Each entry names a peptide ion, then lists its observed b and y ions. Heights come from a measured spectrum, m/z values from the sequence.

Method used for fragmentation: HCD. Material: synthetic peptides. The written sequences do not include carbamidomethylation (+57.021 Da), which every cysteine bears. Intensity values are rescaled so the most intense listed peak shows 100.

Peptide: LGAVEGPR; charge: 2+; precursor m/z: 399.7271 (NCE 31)
171.113 [60] <b2+>
175.119 [8] <y1+>
242.150 [24] <b3+>
272.172 [6] <y2+>
279.156 [2] <y5++>
329.193 [26] <y3+>
341.218 [3] <b4+>
458.236 [49] <y4+>
470.261 [1] <b5+>
527.282 [1] <b6+>
557.304 [27] <y5+>
628.341 [36] <y6+>
685.363 [100] <y7+>

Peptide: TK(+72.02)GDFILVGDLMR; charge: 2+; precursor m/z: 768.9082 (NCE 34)
175.119 [30] <y1+>
302.171 [25] <b2+>
359.193 [6] <b3+>
419.243 [18] <y3+>
474.219 [8] <b4+>
534.270 [3] <y4+>
591.292 [30] <y5+>
621.288 [5] <b5+>
690.360 [24] <y6+>
803.444 [48] <y7+>
916.528 [26] <y8+>
1063.597 [31] <y9+>
1178.624 [11] <y10+>
1235.645 [100] <y11+>

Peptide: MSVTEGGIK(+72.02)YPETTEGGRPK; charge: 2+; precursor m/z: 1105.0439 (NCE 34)
219.080 [13] <b2+>
514.310 [19] <y5+>
845.448 [23] <y8+>
1071.543 [100] <y10+>
1234.606 [60] <y11+>
1235.598 [27] <b11+>
1434.722 [46] <y12+>
1604.828 [10] <y14+>
1661.849 [20] <y15+>
1790.892 [10] <y16+>

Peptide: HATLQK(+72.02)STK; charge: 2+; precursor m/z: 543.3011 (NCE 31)
147.113 [11] <y1+>
209.103 [100] <b2+>
248.160 [11] <y2+>
310.151 [7] <b3+>
335.193 [9] <y3+>
376.208 [6] <b6++>
419.725 [2] <b7++>
423.235 [4] <b4+>
470.248 [1] <b8++>
474.772 [1] <y8++>
535.309 [16] <y4+>
551.294 [9] <b5+>
663.367 [11] <y5+>
751.410 [8] <b6+>
776.451 [14] <y6+>
838.442 [4] <b7+>
877.499 [63] <y7+>
939.489 [2] <b8+>
948.536 [41] <y8+>

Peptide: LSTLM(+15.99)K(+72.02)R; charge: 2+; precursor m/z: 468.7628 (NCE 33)
175.119 [67] <y1+>
201.123 [36] <b2+>
302.171 [2] <b3+>
318.181 [16] <y4++>
368.705 [10] <y5++>
375.235 [31] <y2+>
412.221 [5] <y6++>
522.270 [98] <y3+>
562.291 [2] <b5+>
635.354 [68] <y4+>
736.402 [83] <y5+>
823.434 [100] <y6+>

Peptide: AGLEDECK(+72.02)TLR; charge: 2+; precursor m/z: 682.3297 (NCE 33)
129.066 [13] <b2+>
175.119 [100] <y1+>
242.150 [74] <b3+>
288.203 [43] <y2+>
371.193 [25] <b4+>
389.251 [69] <y3+>
486.219 [62] <b5+>
589.367 [56] <y4+>
615.262 [36] <b6+>
646.811 [14] <y10++>
1292.615 [9] <y10+>

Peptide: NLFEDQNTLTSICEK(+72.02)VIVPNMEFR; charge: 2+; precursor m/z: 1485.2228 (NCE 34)
175.119 [12] <y1+>
228.134 [9] <b2+>
322.187 [8] <y2+>
375.203 [10] <b3+>
793.366 [100] <y6+>
892.435 [23] <y7+>
1005.519 [14] <y8+>
1104.587 [6] <y9+>